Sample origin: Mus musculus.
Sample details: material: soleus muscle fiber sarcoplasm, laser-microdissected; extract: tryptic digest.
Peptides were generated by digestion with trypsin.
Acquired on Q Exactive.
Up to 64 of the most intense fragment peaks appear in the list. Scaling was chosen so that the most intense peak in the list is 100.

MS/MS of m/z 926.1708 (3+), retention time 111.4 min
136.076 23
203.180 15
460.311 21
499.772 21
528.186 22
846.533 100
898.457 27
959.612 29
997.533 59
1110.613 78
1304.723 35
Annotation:
136.076 → imm Y
460.311 → y4
846.533 → y8
898.457 → b8
959.612 → y9
997.533 → b9
1110.613 → b10
1304.723 → y12
Interpretation: [Carbamidomethyl]-VKLDQAGEVLYQAC[Carbamidomethyl]NAITTAILTVK
Est. probability: 25%